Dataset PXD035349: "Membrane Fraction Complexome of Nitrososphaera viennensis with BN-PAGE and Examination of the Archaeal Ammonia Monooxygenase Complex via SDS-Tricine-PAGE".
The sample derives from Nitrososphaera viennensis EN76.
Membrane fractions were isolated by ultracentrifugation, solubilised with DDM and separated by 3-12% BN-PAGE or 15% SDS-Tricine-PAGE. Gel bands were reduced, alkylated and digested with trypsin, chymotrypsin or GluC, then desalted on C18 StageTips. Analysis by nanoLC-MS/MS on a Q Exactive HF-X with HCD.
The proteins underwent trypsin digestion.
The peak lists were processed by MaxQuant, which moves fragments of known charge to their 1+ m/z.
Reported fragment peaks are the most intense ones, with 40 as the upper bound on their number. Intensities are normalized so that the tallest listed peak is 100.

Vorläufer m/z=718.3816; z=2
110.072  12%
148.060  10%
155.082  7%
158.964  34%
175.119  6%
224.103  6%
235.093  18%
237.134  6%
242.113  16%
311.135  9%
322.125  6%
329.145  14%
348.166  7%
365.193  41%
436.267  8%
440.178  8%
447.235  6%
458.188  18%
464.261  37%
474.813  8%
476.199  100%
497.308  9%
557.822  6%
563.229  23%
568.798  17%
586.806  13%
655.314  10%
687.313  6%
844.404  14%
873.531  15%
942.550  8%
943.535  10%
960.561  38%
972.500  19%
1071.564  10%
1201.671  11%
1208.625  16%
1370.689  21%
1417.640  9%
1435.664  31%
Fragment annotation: 148.06 y(1), 235.09 y(2), 322.13 y(3), 476.20 y(5), 563.23 y(6), 844.40 y(9), 972.50 y(10), 1071.56 y(11), 1208.63 y(12), 365.19 b(3), 464.26 b(4), 873.53 b(8), 960.56 b(9), 557.82 b(11)^2+, 1201.67 b(12), 458.19 y(5)-H2O, 348.17 b(3)-NH3, 447.24 b(4)-NH3, 942.55 b(9)-H2O, 943.54 b(9)-NH3, 436.27 a(4), 155.08 PG internal, 224.10 SPG-H2O internal, 237.13 HV internal, 242.11 SPG internal, 329.15 SPGS internal, 110.07 imm. H
Sequence: LNHVKPLASPGSSE (99%)
Mods: none; Formula: C62H102N18O21; Monoisotopic mass: 1434.7467 Da; Error: +1.4 ppm; Intensity explained: 73%; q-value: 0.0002; From protein: Large ribosomal subunit protein eL21 (rpl21e, A0A060HKS5); Species: Nitrososphaera viennensis; Precursor neutral mass: 1434.749 Da